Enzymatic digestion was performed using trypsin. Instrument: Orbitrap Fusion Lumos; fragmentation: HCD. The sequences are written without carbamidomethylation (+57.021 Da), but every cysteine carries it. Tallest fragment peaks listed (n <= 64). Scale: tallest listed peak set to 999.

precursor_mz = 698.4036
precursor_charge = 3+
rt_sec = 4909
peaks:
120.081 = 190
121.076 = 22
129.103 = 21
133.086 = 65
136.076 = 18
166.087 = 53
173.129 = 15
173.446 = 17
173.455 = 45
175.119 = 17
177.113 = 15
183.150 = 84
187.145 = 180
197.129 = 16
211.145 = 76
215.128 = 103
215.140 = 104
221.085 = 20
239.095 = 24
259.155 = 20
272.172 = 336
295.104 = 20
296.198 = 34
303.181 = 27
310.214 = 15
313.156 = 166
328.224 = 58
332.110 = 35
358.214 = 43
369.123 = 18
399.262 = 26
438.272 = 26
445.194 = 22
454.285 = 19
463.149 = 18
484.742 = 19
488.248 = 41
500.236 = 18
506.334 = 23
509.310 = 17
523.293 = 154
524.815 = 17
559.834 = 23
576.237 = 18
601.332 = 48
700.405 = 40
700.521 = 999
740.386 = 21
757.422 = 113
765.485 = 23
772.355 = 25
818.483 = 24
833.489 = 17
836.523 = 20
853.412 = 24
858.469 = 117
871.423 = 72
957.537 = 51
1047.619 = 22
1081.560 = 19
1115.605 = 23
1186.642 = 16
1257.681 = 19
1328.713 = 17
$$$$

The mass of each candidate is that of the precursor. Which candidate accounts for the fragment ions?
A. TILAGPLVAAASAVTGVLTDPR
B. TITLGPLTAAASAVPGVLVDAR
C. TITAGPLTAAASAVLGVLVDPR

Select A (TILAGPLVAAASAVTGVLTDPR).

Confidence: very strong, 99%
Assigned peaks: {"y1": 175.119, "a2": 187.145, "b2-H2O": 197.129, "b2": 215.140, "y2": 272.172, "b3-H2O": 310.214, "b3": 328.224, "b4": 399.262, "b5-H2O": 438.272, "y4": 488.248, "y5": 601.332, "y6": 700.405, "y7-NH3": 740.386, "y7": 757.422, "b8": 765.485, "b9": 836.523, "y8": 858.469, "y9": 957.537, "b12-H2O": 1047.619, "y11": 1115.605, "y12": 1186.642, "y13": 1257.681, "y14": 1328.713}